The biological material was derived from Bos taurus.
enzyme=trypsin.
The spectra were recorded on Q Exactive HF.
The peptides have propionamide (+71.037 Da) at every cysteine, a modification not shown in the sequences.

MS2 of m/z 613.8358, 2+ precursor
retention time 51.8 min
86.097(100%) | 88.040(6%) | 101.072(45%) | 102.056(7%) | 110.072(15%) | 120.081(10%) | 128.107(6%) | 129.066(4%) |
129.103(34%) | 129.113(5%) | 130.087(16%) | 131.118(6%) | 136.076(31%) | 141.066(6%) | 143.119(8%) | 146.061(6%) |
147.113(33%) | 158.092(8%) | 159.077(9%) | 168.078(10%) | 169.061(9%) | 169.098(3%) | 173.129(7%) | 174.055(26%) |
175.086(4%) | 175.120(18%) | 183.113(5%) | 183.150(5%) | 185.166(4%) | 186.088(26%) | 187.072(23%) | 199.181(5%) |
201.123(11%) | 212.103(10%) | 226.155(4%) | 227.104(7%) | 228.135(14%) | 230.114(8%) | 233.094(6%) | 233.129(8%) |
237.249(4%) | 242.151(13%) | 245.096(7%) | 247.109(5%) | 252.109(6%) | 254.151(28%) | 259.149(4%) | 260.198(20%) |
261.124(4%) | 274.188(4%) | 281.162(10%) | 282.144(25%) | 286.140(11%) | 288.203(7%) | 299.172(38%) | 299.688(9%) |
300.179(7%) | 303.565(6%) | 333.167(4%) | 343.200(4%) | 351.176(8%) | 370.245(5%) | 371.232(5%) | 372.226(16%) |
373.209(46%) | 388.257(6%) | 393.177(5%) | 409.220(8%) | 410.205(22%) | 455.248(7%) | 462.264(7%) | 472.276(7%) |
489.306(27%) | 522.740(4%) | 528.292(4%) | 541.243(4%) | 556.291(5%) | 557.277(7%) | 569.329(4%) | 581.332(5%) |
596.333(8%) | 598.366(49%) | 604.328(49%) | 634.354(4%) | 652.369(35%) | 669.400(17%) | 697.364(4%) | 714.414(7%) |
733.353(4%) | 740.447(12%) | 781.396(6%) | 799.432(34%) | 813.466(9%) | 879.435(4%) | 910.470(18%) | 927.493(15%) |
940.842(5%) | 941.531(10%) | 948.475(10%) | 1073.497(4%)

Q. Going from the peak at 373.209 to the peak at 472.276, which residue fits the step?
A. The two peaks differ by 99.067; this matches valine (V), residue mass 99.068.

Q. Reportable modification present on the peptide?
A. No modifications to list.

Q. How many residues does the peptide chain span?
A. 11 residues.

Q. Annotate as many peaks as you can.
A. 86.097 = L/I immonium; 88.040 = a1; 101.072 = Q immonium; 102.056 = E immonium; 129.103 = y1-H2O; 130.087 = y1-NH3; 147.113 = y1; 159.077 = a2; 169.061 = b2-H2O; 187.072 = b2; 286.140 = b3; 373.209 = y3; 455.248 = y4-NH3; 462.264 = y8-H2O^2+; 472.276 = y4; 813.466 = y7; 941.531 = y8

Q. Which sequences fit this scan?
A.
1) DAVQVELVPEK (90%)
Likely co-fragmented peptide: QGIQFYTQLK/2 at m/z 613.33, with 186.088 = b2; 260.198 = y2; 299.172 = b3; 388.257 = y3; 489.306 = y4; 652.369 = y5; 799.432 = y6; 927.493 = y7